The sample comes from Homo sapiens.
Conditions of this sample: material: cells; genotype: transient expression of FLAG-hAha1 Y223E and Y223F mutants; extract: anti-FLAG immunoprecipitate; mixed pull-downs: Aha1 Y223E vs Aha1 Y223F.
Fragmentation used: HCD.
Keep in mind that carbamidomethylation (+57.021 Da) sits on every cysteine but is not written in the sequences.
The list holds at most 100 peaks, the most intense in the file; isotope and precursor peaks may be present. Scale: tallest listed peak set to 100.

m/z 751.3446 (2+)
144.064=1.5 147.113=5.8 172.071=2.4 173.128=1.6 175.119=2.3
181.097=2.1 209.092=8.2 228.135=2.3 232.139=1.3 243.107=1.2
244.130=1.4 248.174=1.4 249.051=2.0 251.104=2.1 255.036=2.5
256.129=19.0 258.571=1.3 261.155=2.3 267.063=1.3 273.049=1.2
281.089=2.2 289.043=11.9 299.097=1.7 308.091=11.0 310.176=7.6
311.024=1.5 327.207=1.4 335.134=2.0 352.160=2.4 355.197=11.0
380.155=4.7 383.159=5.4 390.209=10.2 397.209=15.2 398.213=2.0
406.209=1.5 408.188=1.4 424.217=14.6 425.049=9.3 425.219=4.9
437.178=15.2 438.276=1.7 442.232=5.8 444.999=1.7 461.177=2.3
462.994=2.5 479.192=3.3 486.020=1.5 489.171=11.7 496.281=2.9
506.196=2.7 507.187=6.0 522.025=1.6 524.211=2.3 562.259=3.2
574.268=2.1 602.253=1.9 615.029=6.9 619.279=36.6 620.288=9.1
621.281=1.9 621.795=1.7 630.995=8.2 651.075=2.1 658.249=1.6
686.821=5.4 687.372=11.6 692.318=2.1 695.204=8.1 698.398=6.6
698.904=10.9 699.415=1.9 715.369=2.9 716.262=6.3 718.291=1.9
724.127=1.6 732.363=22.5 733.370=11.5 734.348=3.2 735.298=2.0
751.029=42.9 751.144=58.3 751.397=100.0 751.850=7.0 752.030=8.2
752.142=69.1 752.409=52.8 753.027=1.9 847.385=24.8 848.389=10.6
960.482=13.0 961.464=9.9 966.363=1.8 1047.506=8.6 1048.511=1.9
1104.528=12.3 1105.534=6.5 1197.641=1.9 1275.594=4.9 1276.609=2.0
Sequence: EPGNGSLDLGGDSAGR
Confidence: 99%
Elemental formula: C59H96N20O26
Mass error: -3.9 ppm
Explained intensity: 28%
Bond coverage: 12 of 15
From protein: Heterogeneous nuclear ribonucleoprotein U (HNRNPU, Q00839)
Location: 54-69
Order not fixed by the main ion series: G3-N4, G11-D12, S13-A14
Annotation: y7 = 619.28; y9 = 847.39; y8 = 732.36; a3 = 256.13; b5-H2O = 437.18; y10 = 960.48; y12 = 1104.53; y8 M+1 = 733.37; y9 M+1 = 848.39; y4 = 390.21; y7 M+1 = 620.29; y11 = 1047.51; b2-H2O = 209.09; y12 M+1 = 1105.53; y15^2 = 686.82; y14 = 1275.59; b4-H2O = 380.16; y6 = 562.26; internal GN = 172.07; y1 = 175.12; b6-H2O = 524.21; internal LGG = 228.14; y14 M+1 = 1276.61; y11 M+1 = 1048.51; y7-NH3 = 602.25; y2 = 232.14